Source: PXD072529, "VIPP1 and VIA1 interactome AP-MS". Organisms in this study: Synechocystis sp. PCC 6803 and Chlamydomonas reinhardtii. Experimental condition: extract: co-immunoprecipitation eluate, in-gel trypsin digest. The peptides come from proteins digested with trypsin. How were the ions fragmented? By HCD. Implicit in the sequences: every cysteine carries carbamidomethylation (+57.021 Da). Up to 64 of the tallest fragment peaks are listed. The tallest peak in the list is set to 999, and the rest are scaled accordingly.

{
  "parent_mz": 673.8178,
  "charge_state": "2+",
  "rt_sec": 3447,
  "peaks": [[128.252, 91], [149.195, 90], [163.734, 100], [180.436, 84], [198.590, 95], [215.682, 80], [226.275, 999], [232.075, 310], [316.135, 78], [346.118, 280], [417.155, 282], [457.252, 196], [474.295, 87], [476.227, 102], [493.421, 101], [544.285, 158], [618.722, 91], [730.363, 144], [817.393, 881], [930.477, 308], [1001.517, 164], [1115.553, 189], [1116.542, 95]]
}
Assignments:
457.252	y4
544.285	y5 +S
730.363	y6 +W
817.393	y7 +S
930.477	y8 +I
1001.517	y9 +A
1115.553	y10 +N
232.075	b2 +AC
346.118	b3 +N
417.155	b4 +A
Suggested sequence: ACNAISWSPQGR
Chance of being right: 99%
Modifications: only the fixed ones; Calculated mass: 1345.6197 Da; Error: +1.0 ppm; Backbone bonds with an ion: 7 of 11; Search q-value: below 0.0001; Organism: Chlamydomonas reinhardtii; Precursor neutral mass: 1345.621 Da; Residues whose order the peaks leave open: A1-C2, P9-R12